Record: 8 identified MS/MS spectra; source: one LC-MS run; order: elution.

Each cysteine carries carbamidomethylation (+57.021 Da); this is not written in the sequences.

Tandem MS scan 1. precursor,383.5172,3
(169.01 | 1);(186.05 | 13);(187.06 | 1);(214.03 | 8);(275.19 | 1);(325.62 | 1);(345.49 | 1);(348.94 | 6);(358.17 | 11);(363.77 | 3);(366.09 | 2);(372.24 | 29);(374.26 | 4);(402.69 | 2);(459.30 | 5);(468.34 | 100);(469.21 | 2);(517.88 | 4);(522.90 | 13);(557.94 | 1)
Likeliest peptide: NVMREDEAGK
Estimated confidence: 0.90
Molecular formula: C45H77N15O18S; Protein: Glutamyl-tRNA(Gln) amidotransferase subunit C (gatC, O06492); Neutral mass: 1147.530 Da
What each peak is: 468.34 -> y8++, 186.05 -> a2+ or y2-H2O+, 214.03 -> b2+, 459.30 -> y8-H2O++, 517.88 -> y9++, 402.69 -> y7++

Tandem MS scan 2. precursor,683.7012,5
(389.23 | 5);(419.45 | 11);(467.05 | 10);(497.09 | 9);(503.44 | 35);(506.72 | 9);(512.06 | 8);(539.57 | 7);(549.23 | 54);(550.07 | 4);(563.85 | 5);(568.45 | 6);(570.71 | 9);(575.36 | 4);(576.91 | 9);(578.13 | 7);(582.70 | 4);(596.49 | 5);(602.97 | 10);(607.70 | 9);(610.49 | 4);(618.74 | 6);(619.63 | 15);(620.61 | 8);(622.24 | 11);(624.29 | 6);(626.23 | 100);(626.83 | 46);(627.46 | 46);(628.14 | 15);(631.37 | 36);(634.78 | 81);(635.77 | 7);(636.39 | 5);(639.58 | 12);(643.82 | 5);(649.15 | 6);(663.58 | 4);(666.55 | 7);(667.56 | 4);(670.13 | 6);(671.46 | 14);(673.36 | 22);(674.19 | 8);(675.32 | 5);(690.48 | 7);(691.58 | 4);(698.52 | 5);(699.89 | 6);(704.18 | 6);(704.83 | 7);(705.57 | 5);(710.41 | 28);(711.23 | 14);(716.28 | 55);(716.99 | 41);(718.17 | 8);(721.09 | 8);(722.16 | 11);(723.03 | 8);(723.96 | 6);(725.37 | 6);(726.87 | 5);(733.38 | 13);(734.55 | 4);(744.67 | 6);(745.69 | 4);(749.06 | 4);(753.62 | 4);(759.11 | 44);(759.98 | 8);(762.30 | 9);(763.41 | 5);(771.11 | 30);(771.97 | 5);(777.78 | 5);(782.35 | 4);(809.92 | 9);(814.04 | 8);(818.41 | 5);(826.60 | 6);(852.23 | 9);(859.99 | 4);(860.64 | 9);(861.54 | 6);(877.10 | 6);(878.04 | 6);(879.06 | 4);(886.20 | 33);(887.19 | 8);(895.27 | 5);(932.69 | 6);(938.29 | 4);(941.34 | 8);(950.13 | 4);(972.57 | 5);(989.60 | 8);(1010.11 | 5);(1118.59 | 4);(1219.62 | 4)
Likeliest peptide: MDYRRDGQNDQHQTEPSHTEQQNTENQK
Estimated confidence: 0.99
Molecular formula: C135H208N48O55S; Protein: Serine protease Do-like HtrB (htrB, Q9R9I1); Neutral mass: 3413.470 Da
What each peak is: 626.23 -> b10++, 759.11 -> b12++, 886.20 -> y15++, 771.11 -> y13++, 733.38 -> y6+, 419.45 -> b6++, 852.23 -> b21+++, 989.60 -> y8+, 389.23 -> y3+, 734.55 -> y6+ 13C, 1219.62 -> y10+

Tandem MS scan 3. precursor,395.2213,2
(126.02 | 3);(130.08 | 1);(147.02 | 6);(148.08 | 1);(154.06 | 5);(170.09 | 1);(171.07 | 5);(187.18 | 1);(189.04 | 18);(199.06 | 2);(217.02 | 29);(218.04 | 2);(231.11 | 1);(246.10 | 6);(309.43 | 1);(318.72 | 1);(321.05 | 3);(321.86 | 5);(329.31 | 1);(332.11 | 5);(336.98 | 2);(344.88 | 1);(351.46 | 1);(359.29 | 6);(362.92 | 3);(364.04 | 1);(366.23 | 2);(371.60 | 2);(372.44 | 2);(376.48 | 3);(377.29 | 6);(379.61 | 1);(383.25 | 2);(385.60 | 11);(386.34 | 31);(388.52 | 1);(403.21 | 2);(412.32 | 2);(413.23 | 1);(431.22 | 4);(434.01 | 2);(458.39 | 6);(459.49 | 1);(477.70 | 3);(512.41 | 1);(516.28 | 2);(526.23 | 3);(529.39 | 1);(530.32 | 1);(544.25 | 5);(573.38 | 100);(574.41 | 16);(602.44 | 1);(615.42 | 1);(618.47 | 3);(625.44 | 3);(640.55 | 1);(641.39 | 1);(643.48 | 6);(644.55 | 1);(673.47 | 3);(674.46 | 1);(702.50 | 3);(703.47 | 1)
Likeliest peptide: SEDVIVK
Estimated confidence: 0.99
Molecular formula: C34H60N8O13; Protein: Serine protease Do-like HtrB (htrB, Q9R9I1); Neutral mass: 788.428 Da
What each peak is: 573.38 -> y5+, 386.34 -> prec-H2O++, 217.02 -> b2+, 189.04 -> a2+, 574.41 -> y5+ 13C, 643.48 -> b6+, 458.39 -> y4+, 147.02 -> y1+, 246.10 -> y2+, 359.29 -> y3+, 332.11 -> b3+, 544.25 -> b5+, 431.22 -> b4+, 702.50 -> y6+, 526.23 -> b5-H2O+, 403.21 -> a4+, 199.06 -> b2-H2O+, 703.47 -> y6+ 13C, 459.49 -> y4+ 13C, 644.55 -> b6+ 13C

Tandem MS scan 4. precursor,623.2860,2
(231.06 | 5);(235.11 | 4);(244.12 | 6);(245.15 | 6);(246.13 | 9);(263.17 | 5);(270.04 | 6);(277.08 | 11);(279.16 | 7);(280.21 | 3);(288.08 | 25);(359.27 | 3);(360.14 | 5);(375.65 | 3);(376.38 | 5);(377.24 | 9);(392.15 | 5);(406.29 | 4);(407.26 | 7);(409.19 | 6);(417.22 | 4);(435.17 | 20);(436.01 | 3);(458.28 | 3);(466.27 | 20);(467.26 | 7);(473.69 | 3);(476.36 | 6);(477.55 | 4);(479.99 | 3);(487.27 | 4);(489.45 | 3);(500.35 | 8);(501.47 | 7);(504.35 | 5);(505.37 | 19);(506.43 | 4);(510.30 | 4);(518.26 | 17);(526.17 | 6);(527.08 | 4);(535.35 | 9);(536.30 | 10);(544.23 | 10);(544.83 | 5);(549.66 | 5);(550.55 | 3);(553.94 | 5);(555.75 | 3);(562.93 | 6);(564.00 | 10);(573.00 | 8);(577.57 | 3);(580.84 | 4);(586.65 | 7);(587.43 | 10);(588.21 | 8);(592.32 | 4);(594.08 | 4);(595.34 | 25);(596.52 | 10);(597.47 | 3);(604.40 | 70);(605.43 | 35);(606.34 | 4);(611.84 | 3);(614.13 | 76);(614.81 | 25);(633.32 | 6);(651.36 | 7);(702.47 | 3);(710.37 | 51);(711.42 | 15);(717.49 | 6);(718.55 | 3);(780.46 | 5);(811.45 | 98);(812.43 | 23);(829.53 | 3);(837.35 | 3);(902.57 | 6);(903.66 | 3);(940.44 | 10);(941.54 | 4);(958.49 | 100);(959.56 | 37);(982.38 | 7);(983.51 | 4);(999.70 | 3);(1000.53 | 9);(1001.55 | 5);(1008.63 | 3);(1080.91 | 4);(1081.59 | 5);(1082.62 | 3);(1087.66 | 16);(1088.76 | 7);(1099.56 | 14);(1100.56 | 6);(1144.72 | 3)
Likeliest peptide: TGEFTDEGYVK
Estimated confidence: 0.99
Molecular formula: C55H80N12O21; Protein: Uncharacterized ABC transporter extracellular-binding protein YurO (yurO, O32156); Neutral mass: 1244.557 Da
What each peak is: 958.49 -> y8+, 811.45 -> y7+, 614.13 -> prec-H2O++, 710.37 -> y6+, 959.56 -> y8+ 13C, 595.34 -> y5+, 288.08 -> b3+, 812.43 -> y7+ 13C, 435.17 -> b4+, 466.27 -> y4+, 518.26 -> b5-H2O+, 1087.66 -> y9+, 711.42 -> y6+ 13C, 1099.56 -> b10+, 940.44 -> y8-H2O+, 544.23 -> y9++, 596.52 -> y5+ 13C, 564.00 -> y10-H2O++, 536.30 -> b5+, 535.35 -> y9-H2O++, 1000.53 -> b9+, 246.13 -> y2+, 651.36 -> b6+, 1088.76 -> y9+ 13C, 467.26 -> y4+ 13C, 407.26 -> a4+, 982.38 -> b9-H2O+, 633.32 -> b6-H2O+, 409.19 -> y3+, 1100.56 -> b10+ 13C, 780.46 -> b7+, 1001.55 -> b9+ 13C, 983.51 -> b9-H2O+ 13C, 417.22 -> b4-H2O+, 436.01 -> b4+ 13C, 837.35 -> b8+

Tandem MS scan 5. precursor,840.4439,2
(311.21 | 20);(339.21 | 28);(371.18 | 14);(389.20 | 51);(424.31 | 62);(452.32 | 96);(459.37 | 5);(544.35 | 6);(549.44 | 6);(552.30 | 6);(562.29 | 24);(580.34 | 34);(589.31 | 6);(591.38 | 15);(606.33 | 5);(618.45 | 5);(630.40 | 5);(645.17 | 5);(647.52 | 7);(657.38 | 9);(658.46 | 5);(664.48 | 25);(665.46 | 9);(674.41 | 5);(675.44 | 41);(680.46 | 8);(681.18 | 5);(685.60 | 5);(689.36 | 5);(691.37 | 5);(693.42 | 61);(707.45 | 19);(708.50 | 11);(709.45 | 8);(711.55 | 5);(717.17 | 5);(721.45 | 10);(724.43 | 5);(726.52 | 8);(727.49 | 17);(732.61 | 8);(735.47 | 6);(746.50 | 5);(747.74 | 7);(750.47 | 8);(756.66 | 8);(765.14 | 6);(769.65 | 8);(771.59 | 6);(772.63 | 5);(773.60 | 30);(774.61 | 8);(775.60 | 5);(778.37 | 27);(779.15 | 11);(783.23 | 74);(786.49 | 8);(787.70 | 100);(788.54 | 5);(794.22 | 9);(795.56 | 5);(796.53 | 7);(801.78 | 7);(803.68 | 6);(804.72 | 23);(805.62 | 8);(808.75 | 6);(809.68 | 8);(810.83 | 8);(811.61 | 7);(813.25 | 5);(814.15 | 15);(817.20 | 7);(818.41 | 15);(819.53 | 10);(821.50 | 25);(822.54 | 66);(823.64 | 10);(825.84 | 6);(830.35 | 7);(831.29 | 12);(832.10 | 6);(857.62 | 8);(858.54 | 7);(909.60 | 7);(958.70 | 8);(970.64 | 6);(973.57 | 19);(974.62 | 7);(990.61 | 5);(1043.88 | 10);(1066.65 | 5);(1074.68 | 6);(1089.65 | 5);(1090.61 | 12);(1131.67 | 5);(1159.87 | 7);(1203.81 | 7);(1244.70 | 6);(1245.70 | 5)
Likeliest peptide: DARTLTISDTGIGMTK
Estimated confidence: 0.90
Molecular formula: C69H122N20O26S; Protein: Chaperone protein HtpG (htpG, P46208); Neutral mass: 1678.873 Da
What each peak is: 783.23 -> y15++, 822.54 -> y8+, 562.29 -> y11++, 707.45 -> y7+, 973.57 -> b9+, 831.29 -> prec-H2O++, 708.50 -> y7+ 13C, 823.64 -> y8+ 13C, 974.62 -> b9+ 13C, 909.60 -> y9+, 771.59 -> b7+, 1244.70 -> b12+, 549.44 -> y5+, 1074.68 -> b10+, 589.31 -> y6-NH3+, 1245.70 -> b12+ 13C, 689.36 -> y7-H2O+, 630.40 -> a6+, 1131.67 -> b11+, 606.33 -> y6+

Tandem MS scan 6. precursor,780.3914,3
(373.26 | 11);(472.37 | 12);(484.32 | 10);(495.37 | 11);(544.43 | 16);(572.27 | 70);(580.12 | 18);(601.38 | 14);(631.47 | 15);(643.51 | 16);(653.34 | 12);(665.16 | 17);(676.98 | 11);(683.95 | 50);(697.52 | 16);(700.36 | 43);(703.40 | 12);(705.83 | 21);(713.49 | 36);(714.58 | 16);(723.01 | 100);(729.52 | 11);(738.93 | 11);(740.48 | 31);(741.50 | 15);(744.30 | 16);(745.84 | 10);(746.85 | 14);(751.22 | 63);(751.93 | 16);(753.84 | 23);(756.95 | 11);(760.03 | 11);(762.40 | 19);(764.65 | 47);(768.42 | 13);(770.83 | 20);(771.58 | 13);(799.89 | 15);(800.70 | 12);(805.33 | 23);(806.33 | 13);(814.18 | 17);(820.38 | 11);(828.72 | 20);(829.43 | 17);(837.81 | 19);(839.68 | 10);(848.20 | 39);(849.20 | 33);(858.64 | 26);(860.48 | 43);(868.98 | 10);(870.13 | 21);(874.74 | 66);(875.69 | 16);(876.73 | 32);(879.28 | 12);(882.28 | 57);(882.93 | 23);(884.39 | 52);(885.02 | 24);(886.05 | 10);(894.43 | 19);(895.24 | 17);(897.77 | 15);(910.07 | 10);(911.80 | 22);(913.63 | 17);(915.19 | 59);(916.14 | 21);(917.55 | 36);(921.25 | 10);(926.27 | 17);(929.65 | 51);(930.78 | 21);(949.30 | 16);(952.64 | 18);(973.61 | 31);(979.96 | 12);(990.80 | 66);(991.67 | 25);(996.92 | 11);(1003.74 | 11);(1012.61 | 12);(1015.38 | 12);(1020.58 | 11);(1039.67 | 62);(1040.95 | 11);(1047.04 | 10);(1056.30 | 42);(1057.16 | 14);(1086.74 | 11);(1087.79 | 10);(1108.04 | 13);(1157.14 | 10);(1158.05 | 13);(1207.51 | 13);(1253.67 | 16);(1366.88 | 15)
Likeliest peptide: CLVDIGAEAPVQIICGAPNVDK
Estimated confidence: 0.90
Molecular formula: C100H167N27O33S2; Protein: Phenylalanine--tRNA ligase beta subunit (pheT, P17922); Neutral mass: 2338.152 Da
What each peak is: 572.27 -> y5+, 1039.67 -> b20++, 884.39 -> b17++, 929.65 -> b9+, 683.95 -> b13++, 700.36 -> y7+, 860.48 -> y8+, 973.61 -> y9+, 740.48 -> b14++, 858.64 -> b8+, 870.13 -> y17++, 930.78 -> b9+ 13C, 1253.67 -> b12+, 643.51 -> y6+, 1366.88 -> b13+, 601.38 -> b5+, 1086.74 -> y10+, 373.26 -> b3+, 729.52 -> b7+

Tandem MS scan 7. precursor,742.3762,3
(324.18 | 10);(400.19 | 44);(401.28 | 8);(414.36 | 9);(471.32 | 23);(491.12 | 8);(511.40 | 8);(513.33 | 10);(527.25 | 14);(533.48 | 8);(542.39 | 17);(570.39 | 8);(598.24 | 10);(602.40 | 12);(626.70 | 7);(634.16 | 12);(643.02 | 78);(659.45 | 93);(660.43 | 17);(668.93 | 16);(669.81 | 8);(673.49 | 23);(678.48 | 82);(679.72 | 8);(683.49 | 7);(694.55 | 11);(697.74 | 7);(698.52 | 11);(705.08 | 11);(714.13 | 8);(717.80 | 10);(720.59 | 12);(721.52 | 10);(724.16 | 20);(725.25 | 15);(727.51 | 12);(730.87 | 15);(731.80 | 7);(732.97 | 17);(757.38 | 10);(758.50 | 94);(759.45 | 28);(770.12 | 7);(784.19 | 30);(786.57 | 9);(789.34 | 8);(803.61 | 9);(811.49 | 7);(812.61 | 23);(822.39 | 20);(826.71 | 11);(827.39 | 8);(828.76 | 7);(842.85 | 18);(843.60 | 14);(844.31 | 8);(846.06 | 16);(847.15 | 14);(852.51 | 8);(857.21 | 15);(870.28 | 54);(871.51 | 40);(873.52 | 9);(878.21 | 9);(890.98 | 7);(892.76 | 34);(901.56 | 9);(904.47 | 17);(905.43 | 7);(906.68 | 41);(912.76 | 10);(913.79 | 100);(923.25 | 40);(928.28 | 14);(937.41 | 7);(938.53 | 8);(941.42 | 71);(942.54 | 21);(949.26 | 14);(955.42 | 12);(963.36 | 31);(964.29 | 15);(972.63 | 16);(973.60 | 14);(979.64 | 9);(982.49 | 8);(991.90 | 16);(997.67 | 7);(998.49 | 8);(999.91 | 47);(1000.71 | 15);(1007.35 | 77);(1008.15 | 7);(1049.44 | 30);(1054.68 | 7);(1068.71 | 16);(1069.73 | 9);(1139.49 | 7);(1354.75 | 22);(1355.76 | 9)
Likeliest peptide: GGPGMPEMLAPTSQIVGMGLGPK
Estimated confidence: 0.99
Molecular formula: C96H161N25O29S3; Protein: Dihydroxy-acid dehydratase (ilvD, P51785); Neutral mass: 2224.107 Da
What each peak is: 913.79 -> y18++, 758.50 -> y8+, 659.45 -> y7+, 678.48 -> y14++, 643.02 -> y13++, 1007.35 -> y20++, 941.42 -> b10+, 870.28 -> b9+, 400.19 -> b5+, 906.68 -> b19++, 963.36 -> b20++, 784.19 -> b16++, 759.45 -> y8+ 13C, 471.32 -> y5+, 812.61 -> b17++, 1354.75 -> b14+, 942.54 -> b10+ 13C, 660.43 -> y7+ 13C, 602.40 -> y6+, 757.38 -> b8+, 414.36 -> y4+, 878.21 -> b18++, 803.61 -> b17-H2O++, 982.49 -> y10-NH3+ or b21-H2O++, 852.51 -> b9-H2O+, 401.28 -> b5+ 13C, 998.49 -> y20-H2O++, 570.39 -> b12++, 1139.49 -> b12+

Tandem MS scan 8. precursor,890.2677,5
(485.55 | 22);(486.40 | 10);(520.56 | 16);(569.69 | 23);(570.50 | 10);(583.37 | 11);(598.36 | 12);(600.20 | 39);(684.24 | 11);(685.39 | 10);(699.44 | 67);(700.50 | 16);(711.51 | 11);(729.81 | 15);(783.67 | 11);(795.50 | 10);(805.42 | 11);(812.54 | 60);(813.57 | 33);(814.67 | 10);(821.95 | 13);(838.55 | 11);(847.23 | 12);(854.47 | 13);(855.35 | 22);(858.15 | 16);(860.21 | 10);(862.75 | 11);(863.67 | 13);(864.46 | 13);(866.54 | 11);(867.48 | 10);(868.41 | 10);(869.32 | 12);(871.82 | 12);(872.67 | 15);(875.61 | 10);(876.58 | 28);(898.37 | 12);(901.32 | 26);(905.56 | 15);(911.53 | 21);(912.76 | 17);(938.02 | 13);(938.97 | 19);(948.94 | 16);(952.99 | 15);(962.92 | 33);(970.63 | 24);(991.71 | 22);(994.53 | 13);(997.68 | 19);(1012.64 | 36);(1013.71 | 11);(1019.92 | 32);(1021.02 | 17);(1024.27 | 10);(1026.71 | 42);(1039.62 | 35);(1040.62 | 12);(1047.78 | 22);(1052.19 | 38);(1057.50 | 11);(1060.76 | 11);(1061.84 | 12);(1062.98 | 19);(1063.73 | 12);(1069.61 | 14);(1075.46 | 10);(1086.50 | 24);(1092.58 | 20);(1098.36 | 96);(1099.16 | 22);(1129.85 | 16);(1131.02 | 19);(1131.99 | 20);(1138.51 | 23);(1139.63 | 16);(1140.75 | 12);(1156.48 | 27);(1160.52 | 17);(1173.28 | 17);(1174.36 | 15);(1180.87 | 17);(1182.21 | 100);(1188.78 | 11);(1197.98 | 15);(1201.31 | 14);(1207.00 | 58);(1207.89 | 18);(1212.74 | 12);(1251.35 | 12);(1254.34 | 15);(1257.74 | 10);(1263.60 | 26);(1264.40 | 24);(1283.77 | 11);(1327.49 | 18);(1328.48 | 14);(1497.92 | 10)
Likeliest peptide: PETIDQTNASVSQSQQDLIDQLLKPEVQESLTVLVDQLPK
Estimated confidence: 0.90
Molecular formula: C192H320N50O70; Protein: Uncharacterized protein YjlC (yjlC, O34633); Neutral mass: 4446.302 Da
What each peak is: 1098.36 -> y29+++, 699.44 -> y6+, 812.54 -> y7+, 1207.00 -> b22++, 1026.71 -> y27+++, 600.20 -> y5+, 1012.64 -> y9+, 813.57 -> y7+ 13C, 1156.48 -> b11+, 911.53 -> y8+, 1327.49 -> b24++, 700.50 -> y6+ 13C, 1212.74 -> y11+, 1013.71 -> y9+ 13C, 684.24 -> b6+, 1057.50 -> b10+

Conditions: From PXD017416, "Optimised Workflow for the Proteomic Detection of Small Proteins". Sample origin: Bacillus subtilis subsp. subtilis str. 168. Sample details: strain: 168 trp+; material: cells (intracellular proteins); extract: Lys-C digest; method: LTQ Orbitrap Elite, CID. Precursors were fragmented using CID. The fragment scans are low resolution (about ±0.5 m/z).